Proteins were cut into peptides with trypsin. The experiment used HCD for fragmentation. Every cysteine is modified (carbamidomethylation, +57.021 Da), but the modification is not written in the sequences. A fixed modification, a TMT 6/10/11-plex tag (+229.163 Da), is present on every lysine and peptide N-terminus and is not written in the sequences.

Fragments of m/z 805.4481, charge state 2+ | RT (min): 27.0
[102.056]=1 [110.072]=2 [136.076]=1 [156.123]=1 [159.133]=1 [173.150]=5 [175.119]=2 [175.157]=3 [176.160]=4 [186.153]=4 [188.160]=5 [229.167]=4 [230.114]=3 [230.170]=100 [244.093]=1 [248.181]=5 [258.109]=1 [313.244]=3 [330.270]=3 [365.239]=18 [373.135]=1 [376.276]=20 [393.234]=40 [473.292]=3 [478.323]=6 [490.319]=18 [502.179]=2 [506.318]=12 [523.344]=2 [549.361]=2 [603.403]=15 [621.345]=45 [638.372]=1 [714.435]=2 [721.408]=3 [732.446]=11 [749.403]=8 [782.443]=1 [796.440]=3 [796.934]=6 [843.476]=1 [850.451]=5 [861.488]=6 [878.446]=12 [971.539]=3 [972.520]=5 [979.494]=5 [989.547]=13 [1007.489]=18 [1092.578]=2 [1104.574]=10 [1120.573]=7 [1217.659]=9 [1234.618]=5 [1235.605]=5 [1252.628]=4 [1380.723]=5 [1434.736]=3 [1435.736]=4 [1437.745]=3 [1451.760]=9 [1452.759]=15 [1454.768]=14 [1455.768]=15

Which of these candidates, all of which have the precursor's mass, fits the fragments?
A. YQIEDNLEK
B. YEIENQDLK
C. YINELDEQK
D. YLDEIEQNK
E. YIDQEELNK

E, sequence YIDQEELNK.

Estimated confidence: near certain
Identified fragments: y1 +K = 376.276, y2 +N = 490.319, y3 +L = 603.403, y4 +E = 732.446, y5 +E = 861.488, y6 +Q = 989.547, y7 +D = 1104.574, y8 +I = 1217.659, b1 +Y = 393.234, b2 +I = 506.318, b3 +D = 621.345, b4 +Q = 749.403, b5 +E = 878.446, b6 +E = 1007.489, b7 +L = 1120.573, b8 +N = 1234.618, y2-NH3 = 473.292, y4-H2O = 714.435, y5-H2O = 843.476, y6-H2O = 971.539, y6-NH3 = 972.520, a1 = 365.239, a2 = 478.323, a4 = 721.408, a5 = 850.451, a6 = 979.494, a7 = 1092.578, precursor-H2O++ = 796.440, precursor-NH3++ = 796.934, int(QE-CO) = 230.114, int(DQ) = 244.093, int(QE) = 258.109, int(DQE) = 373.135, int(DQEE) = 502.179, imm. E = 102.056, imm. Y = 136.076, tag ion = 230.170